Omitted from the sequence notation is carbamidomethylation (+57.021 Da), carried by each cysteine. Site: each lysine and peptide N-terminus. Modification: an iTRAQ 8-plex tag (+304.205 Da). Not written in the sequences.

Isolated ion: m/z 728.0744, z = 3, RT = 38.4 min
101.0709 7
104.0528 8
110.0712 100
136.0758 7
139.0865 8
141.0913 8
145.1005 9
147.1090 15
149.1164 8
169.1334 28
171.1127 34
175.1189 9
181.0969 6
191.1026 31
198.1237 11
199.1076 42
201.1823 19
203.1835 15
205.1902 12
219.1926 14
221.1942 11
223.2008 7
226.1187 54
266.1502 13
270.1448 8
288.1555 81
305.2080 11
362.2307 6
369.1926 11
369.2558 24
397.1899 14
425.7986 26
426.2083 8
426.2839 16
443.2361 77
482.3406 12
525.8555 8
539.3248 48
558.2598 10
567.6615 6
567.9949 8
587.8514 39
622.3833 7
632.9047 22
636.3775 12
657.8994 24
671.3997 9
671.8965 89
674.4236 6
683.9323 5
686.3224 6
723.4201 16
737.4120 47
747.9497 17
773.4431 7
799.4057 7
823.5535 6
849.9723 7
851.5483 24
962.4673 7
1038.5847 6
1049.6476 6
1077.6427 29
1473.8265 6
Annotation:
immonium Q: 101.0709
immonium M: 104.0528
y2: 191.1026
int. PPA: 266.1502
y3-H2O: 270.1448
y3: 288.1555
intact tag: 305.2080
b1: 362.2307
int. PPAM: 397.1899
b3²⁺: 426.2839
b5²⁺: 539.3248
b6²⁺: 587.8514
b7²⁺: 636.3775
b8²⁺: 671.8965
b9²⁺: 737.4120
a3: 823.5535
b11²⁺: 849.9723
b3: 851.5483
a5: 1049.6476
b5: 1077.6427
b9: 1473.8265
Sequence: GGKPEPPAMPQPVPTA
ID confidence: 99%
Modified residues: only the fixed ones
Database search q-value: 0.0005
Protein: Small ribosomal subunit protein uS3 (RPS3, A0A452EBJ3)
Organism: Capra hircus
Precursor neutral mass: 2181.201 Da
Residues whose order the peaks leave open: G2-K3, P4-E5, P10-Q11, P12-V13, T15-A16

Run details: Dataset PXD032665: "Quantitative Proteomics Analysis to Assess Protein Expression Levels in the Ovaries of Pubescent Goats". Sample organism: Capra hircus. Experimental condition: strain: Anhui white goat; material: ovary; itraq mix: prepubertal and pubertal ovaries. Protein digestion was performed with trypsin. Recorded on Q Exactive HF.